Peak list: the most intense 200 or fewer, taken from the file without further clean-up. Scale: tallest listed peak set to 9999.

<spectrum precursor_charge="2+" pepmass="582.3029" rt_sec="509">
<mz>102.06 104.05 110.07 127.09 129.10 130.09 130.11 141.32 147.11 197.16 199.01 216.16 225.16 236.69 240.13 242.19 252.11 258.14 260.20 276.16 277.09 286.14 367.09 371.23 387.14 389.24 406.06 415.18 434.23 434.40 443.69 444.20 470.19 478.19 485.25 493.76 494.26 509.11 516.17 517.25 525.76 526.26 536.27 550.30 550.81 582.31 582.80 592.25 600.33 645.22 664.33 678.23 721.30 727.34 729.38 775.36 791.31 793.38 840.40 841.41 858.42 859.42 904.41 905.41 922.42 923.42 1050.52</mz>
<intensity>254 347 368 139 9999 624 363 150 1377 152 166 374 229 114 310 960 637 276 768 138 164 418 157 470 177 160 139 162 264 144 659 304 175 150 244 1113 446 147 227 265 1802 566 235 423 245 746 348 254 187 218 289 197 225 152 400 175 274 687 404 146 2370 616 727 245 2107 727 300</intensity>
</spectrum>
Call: IKEEQM[Oxidation]EIK, firm
PTMs: oxidation on M6
Formula: C49H86N12O18S
Monoisotopic mass: 1162.5904 Da
Bonds covered: 8 of 8
Organism: Anncaliia algerae
Peak annotations: 147.11 [y1]; 260.20 [y2]; 389.24 [y3]; 536.27 [y4]; 664.33 [y5]; 793.38 [y6]; 922.42 [y7]; 1050.52 [y8]; 525.76 [y8++]; 242.19 [b2]; 371.23 [b3]; 775.36 [b6]; 904.41 [b7]; 129.10 [y1-H2O]; 130.09 [y1-NH3]; 600.33 [y5-CH4SO]; 729.38 [y6-CH4SO]; 858.42 [y7-CH4SO]; 493.76 [y8-CH4SO++]; 517.25 [y8-NH3++]; 225.16 [b2-NH3]; 840.40 [b7-CH4SO]; 550.30 [precursor-CH4SO++]; 582.31 [precursor++]; 102.06 [Imm-E]; 104.05 [Imm-M]; 130.11 [y1-H2O 13C]; 494.26 [y8-CH4SO++ 13C]; 526.26 [y8++ 13C]; 550.81 [precursor-CH4SO++ 13C]; 841.41 [b7-CH4SO 13C]; 905.41 [b7 13C]; 923.42 [y7 13C]

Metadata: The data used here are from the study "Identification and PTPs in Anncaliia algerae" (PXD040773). The sample was obtained from Anncaliia algerae. The study sought new polar tube proteins of the microsporidian Anncaliia algerae. Polar tubes were purified from germinated spores, and their proteins were extracted in three ways (total extract, SDS extract, and sequential SDS then DTT extract) and identified by LC-MS/MS. Spores germinated 2 h at 20 °C; polar tubes sonicated and purified by centrifugation; proteins extracted (total SDS/DTT, SDS, or sequential SDS then DTT), trypsin digested; nano-LC C18, Q Exactive HF-X, data-dependent acquisition, Mascot search. Recorded for this sample: material: purified polar tubes from germinated spores; extract: 2.5% SDS extract. Protease for the digest: trypsin. Fragmentation was done with HCD.